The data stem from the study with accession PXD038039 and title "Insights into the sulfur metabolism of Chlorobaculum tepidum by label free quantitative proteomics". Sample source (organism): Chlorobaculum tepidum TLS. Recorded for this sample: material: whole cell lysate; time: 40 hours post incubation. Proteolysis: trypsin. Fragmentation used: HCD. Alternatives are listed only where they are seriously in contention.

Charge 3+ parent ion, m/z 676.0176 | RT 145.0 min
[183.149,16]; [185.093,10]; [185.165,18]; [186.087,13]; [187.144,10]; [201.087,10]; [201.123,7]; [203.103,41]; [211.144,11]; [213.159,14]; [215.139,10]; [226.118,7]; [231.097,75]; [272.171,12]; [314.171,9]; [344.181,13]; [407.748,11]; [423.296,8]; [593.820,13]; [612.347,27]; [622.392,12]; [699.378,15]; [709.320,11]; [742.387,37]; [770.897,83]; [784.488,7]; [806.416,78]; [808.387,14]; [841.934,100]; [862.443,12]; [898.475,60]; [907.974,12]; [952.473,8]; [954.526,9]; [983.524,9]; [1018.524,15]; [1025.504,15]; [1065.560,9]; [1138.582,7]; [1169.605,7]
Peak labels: internal AE at 201.09, a2 at 203.10, internal AGP at 226.12, b2 at 231.10, internal EIA at 314.17, b3 at 344.18, y7++ at 407.75, y10++ at 593.82, y13++ at 742.39, y14++ at 770.90, y15++ at 806.42, y16++ at 841.93, y17++ at 898.48, y9-NH3 at 983.52, y10-NH3 at 1169.61
Putative peptide: TEIAAGPAEWADRIEAIGR 90%
Modifications: none; Molecular formula: C88H140N26O29; Matched intensity: 65%; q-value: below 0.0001; Protein match: Uncharacterized protein (CT1035, Q8KDL2); Species: Chlorobaculum tepidum; Order not shown by the fragments: T1-E2, P7-E9, W10-D12, R13-R19